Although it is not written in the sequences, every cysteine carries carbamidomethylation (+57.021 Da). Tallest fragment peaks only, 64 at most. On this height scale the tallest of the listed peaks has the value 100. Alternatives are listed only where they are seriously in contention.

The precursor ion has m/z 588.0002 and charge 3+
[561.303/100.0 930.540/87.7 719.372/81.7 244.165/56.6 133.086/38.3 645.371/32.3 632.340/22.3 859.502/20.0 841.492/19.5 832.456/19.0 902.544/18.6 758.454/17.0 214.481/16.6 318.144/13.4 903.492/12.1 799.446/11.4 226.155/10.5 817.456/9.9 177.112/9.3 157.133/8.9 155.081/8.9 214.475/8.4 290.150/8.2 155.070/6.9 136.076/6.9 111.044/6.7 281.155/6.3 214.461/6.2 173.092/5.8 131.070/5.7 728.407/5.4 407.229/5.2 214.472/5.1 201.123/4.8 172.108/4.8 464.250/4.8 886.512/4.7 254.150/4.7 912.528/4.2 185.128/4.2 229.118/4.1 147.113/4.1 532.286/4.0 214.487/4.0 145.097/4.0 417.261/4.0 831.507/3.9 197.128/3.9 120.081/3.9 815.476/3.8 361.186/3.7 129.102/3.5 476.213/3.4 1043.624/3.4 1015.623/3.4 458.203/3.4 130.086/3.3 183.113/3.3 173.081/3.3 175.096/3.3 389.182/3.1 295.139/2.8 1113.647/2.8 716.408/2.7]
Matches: {"LFRVEITAISAPGYPK": "firm"}
Chemical formula: C83H132N20O22
Cleavages seen: 12 of 15
From protein: Phycobilisome 32.1 kDa linker polypeptide, phycocyanin-associated, rod 1 (cpcC1, P73203)
Protein positions: 238-253
Organism: Synechocystis sp.
Observed mass: 1760.979 Da
Labelled peaks:
[561.303/100.0(y5+) 930.540/87.7(b8+) 719.372/81.7(y7+) 244.165/56.6(y2+) 133.086/38.3(?) 645.371/32.3(b5+) 632.340/22.3(y6+) 859.502/20.0(b7+) 841.492/19.5(b7-H2O+) 832.456/19.0(y8+) 902.544/18.6(a8+) 758.454/17.0(b6+) 214.481/16.6(?) 318.144/13.4(internal PGY) 903.492/12.1(y9+) 799.446/11.4(b15-H2O++) 226.155/10.5(y2-H2O+) 817.456/9.9(?) 177.112/9.3(?) 157.133/8.9(internal AI-CO) 155.081/8.9(internal PG) 214.475/8.4(?) 290.150/8.2(?) 155.070/6.9(?) 136.076/6.9(Y immonium) 111.044/6.7(?) 281.155/6.3(y5++) 214.461/6.2(?) 173.092/5.8(internal TA) 131.070/5.7(?) 728.407/5.4(?) 407.229/5.2(y3+) 214.472/5.1(?) 201.123/4.8(internal IS) 172.108/4.8(?) 464.250/4.8(y4+) 886.512/4.7(?) 254.150/4.7(?) 912.528/4.2(b8-H2O+) 185.128/4.2(internal AI) 229.118/4.1(internal VE) 147.113/4.1(y1+) 532.286/4.0(internal FRVE) 214.487/4.0(?) 145.097/4.0(internal TA-CO) 417.261/4.0(b3+) 831.507/3.9(a7+) 197.128/3.9(?) 120.081/3.9(F immonium) 815.476/3.8(?) 361.186/3.7(?) 129.102/3.5(y1-H2O+) 476.213/3.4(?) 1043.624/3.4(b9+) 1015.623/3.4(a9+) 458.203/3.4(?) 130.086/3.3(y1-NH3+) 183.113/3.3(internal IS-H2O) 173.081/3.3(?) 175.096/3.3(?) 389.182/3.1(internal APGY) 295.139/2.8(?) 1113.647/2.8(?) 716.408/2.7(?)]

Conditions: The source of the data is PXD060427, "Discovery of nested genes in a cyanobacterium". Sample source (organism): Synechocystis sp. PCC 6803. The study combined ribosome profiling and deep proteomics to identify nested genes in the cyanobacterium Synechocystis sp. PCC 6803. FLAG-tagged proteins, including nested-gene products and their host-gene products, with sfGFP-FLAG as control, were expressed from a rhamnose-inducible plasmid and subjected to anti-FLAG co-immunoprecipitation in triplicate. Experimental condition: strain: PCC 6803; material: cells; genotype: wild type with plasmid pVZ322S expressing Chr1_116115-3xFLAG; treatment: bait: Chr1_116115-3xFLAG; time: 24 h after rhamnose induction; medium: CD medium (high-density cultivation); extract: anti-FLAG co-immunoprecipitation eluate. Digestion: trypsin. MS used: Q Exactive HF. The software merged each recognised isotope cluster into one peak at charge 1.